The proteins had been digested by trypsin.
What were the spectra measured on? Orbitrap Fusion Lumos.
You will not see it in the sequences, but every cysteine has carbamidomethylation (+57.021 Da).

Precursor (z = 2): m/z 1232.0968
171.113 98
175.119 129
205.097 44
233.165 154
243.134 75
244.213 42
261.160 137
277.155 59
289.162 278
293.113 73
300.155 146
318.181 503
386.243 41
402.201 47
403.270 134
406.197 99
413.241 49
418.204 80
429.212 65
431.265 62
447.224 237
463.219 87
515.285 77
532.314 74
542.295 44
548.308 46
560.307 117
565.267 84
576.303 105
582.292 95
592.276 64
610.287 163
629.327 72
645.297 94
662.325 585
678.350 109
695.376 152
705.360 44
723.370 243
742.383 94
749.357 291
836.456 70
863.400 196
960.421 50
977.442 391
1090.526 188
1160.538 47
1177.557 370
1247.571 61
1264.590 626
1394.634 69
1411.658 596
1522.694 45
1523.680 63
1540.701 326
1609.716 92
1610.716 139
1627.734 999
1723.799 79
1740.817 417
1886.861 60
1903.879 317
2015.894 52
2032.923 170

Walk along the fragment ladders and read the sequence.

Precursor (2+) at m/z 1232.0968: neutral mass 2462.179 Da.

The y series goes from the C-terminus, and its starting value is water plus a proton (19.018):
y1 175.119: +156.101 = R
y2 289.162: +114.043 = N
y3 418.204: +129.042 = E
y4 565.267: +147.063 = F
y5 662.325: +97.058 = P
y6 749.357: +87.032 = S
y7 863.400: +114.043 = N
y8 977.442: +114.042 = N
y9 1090.526: +113.084 = L/I
y10 1177.557: +87.031 = S
y11 1264.590: +87.033 = S
y12 1411.658: +147.068 = F
y13 1540.701: +129.043 = E
y14 1627.734: +87.033 = S
y15 1740.817: +113.083 = L/I
y16 1903.879: +163.062 = Y
y17 2032.923: +129.044 = E
What is left from the last y ion to MH+: 430.26 = a gap, left open

b series read N-terminus first; origin at a proton (1.007):
b2 261.160: +260.153 = maybe F + L/I; order not shown
b3 318.181: +57.021 = G
b4 431.265: +113.084 = L/I
b5 560.307: +129.042 = E
b6 723.370: +163.063 = Y
b7 836.456: +113.086 = L/I

Sequence with mass gaps: [260.153 Da]GLEYLSEFSSLNNSPFENR. Leu and Ile weigh the same, so both are written L.

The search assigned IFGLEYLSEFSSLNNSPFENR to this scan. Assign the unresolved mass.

260.153 Da is IF, whose residues add up to 260.152.
Calculated mass 2462.175 Da; observed 2462.179 Da.

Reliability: 99%
Fragment matches: 171.113 internal-GL; 175.119 y1; 205.097 internal-FG; 233.165 a2; 243.134 internal-LE; 261.160 b2; 277.155 internal-YL; 289.162 y2; 293.113 internal-EY; 300.155 internal-GLE; 318.181 b3; 402.201 internal-SSLN; 403.270 a4; 406.197 internal-LEY; 418.204 y3; 431.265 b4; 447.224 internal-FGLE; 463.219 internal-GLEY; 532.314 a5; 542.295 b5-H2O; 560.307 b5; 565.267 y4; 645.297 y5-NH3; 662.325 y5; 695.376 a6; 705.360 b6-H2O; 723.370 b6; 749.357 y6; 836.456 b7; 863.400 y7; 960.421 y8-NH3; 977.442 y8; 1090.526 y9; 1160.538 y10-NH3; 1177.557 y10; 1247.571 y11-NH3; 1264.590 y11; 1394.634 y12-NH3; 1411.658 y12; 1522.694 y13-H2O; 1523.680 y13-NH3; 1540.701 y13; 1609.716 y14-H2O; 1610.716 y14-NH3; 1627.734 y14; 1723.799 y15-NH3; 1740.817 y15; 1886.861 y16-NH3; 1903.879 y16; 2015.894 y17-NH3; 2032.923 y17